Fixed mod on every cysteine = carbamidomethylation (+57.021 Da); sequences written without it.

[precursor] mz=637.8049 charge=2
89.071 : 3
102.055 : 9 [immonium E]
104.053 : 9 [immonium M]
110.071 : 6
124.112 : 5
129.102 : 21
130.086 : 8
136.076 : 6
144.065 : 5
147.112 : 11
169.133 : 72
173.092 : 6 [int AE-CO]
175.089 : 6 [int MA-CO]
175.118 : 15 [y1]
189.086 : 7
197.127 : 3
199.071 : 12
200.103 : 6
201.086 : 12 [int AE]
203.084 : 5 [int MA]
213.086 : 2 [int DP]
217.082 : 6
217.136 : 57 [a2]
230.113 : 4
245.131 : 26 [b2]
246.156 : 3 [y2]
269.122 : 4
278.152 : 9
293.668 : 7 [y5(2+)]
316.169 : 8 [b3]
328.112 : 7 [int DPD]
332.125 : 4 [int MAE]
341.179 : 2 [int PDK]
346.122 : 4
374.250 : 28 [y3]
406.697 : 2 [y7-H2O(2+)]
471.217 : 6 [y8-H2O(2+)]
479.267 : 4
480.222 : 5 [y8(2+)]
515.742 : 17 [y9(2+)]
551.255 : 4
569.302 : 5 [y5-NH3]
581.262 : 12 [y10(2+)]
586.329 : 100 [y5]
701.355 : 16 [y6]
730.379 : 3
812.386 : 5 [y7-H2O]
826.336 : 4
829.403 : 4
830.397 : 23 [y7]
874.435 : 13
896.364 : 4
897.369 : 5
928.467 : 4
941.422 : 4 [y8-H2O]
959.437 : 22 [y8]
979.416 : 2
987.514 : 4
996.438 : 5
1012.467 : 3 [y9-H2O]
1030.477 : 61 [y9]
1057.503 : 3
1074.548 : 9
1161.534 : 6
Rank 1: LMAEEDPDKAR [very strong, 99%]
Modifications: none; Calculated mass: 1273.5973 Da; Matched intensity: 65%; Cleavages seen: 9 of 10; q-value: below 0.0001; Protein match: PAT complex subunit CCDC47 (MEDL_14961, A0A8S3QXI2); Location: 299-309; Organism: Mytilus edulis; Neutral mass: 1273.595 Da; Order not shown by the fragments: P7-D8

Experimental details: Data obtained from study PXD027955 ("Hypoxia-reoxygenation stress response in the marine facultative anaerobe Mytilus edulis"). Sample source (organism): Mytilus edulis. Experimental condition: material: digestive gland mitochondria; extract: phosphoprotein enrichment; treatment: hypoxia-reoxygenation (10 min anoxia, 15 min reoxygenation). Protease for the digest: trypsin. Measurements were performed with Q Exactive as the instrument.